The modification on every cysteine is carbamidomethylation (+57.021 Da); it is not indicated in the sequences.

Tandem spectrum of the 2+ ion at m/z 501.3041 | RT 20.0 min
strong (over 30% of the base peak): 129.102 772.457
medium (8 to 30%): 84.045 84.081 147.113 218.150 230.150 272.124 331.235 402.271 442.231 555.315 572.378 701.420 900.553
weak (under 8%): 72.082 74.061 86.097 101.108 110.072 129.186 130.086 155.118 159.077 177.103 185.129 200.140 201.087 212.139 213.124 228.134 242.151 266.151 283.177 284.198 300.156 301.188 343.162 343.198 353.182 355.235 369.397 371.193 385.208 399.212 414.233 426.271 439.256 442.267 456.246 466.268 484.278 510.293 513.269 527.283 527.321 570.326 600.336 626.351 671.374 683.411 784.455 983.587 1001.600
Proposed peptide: TKAEAVALAK (confident, 99%)
PTMs: none | Monoisotopic mass: 1000.5917 Da | Share of listed intensity explained: 82% | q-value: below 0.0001 | Neutral mass: 1000.594 Da | Stretches of unproven order: A5-V6
Fragment ions: 72.082 imm V | 74.061 a1 | 84.045 imm E-H2O | 84.081 imm K-NH3 | 86.097 imm L/I | 101.108 imm K | 129.102 y1-H2O | 130.086 y1-NH3 | 147.113 y1 | 185.129 internal AL | 200.140 y2-H2O | 201.087 internal AE | 212.139 b2-H2O | 213.124 b2-NH3 | 218.150 y2 | 230.150 b2 | 242.151 internal AVA | 272.124 internal AEA | 283.177 b3-H2O | 284.198 internal VAL | 300.156 internal EAV | 301.188 b3 | 331.235 y3 | 355.235 internal AVAL | 371.193 internal AEAV | 402.271 y4 | 442.267 y9-NH3 2+ | 572.378 y6 | 600.336 b6 | 671.374 b7 | 683.411 y7-H2O | 701.420 y7 | 772.457 y8 | 784.455 b8 | 900.553 y9 | 1001.600 p

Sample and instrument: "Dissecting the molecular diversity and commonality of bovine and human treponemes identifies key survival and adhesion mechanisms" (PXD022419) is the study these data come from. Protease: trypsin. Measurements were performed with Q Exactive as the instrument.